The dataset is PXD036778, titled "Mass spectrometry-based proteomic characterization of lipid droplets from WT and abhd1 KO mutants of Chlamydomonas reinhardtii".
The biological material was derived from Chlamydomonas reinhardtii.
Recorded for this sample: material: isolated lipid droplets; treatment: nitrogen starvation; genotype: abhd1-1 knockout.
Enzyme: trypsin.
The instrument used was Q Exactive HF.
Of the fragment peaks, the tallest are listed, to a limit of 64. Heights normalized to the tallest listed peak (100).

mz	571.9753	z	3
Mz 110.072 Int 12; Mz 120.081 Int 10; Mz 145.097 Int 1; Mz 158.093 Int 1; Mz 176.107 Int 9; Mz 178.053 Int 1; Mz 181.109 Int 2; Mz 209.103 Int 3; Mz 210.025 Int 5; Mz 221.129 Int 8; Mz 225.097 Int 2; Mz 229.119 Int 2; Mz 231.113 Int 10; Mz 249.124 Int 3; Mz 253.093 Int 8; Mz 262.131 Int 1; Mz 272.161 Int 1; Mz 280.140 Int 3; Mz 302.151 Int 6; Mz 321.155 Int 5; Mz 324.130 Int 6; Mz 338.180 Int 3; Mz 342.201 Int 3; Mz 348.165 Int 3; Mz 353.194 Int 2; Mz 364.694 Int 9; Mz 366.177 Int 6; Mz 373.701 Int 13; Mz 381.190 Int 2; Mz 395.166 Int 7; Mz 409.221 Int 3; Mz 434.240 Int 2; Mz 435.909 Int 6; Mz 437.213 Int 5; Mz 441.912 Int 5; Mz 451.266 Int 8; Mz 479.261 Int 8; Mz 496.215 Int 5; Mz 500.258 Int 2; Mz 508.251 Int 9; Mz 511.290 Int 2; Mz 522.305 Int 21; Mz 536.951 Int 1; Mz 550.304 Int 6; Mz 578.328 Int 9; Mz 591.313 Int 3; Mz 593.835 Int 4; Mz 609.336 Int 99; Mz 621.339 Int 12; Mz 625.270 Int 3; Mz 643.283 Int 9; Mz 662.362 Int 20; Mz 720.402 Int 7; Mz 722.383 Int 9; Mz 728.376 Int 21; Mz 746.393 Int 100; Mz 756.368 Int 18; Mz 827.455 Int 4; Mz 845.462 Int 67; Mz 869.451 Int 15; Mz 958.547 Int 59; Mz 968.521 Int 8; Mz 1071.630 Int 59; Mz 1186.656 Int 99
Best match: FTAAHDLLVHSALYR, 99%
Mods: none; Source protein: Uncharacterized protein (CHLRE_09g405500v5, A0A2K3DF70); Species: Chlamydomonas reinhardtii; Measured neutral mass: 1712.904 Da; Peptide ends: one end was not made by the enzyme
Interpreted peaks:
338.180	y2
451.266	y3
522.305	y4
609.336	y5
746.393	y6
373.701	y6++
845.462	y7
958.547	y8
1071.630	y9
1186.656	y10
593.835	y10++
662.362	y11++
249.124	b2
643.283	b6
756.368	b7
869.451	b8
968.521	b9
158.093	y1-NH3
321.155	y2-NH3
434.240	y3-NH3
728.376	y6-H2O
364.694	y6-H2O++
827.455	y7-H2O
231.113	b2-H2O
302.151	b3-H2O
625.270	b6-H2O
221.129	a2
181.109	internal AH-CO
209.103	internal AH
225.097	internal HS
229.119	internal DL
253.093	internal HD
272.161	internal SAL
280.140	internal AAH
324.130	internal AHD
342.201	internal DLL
366.177	internal HDL
381.190	internal TAAH
395.166	internal AAHD
409.221	internal HSAL
437.213	internal AHDL
479.261	internal HDLL
110.072	imm H
120.081	imm F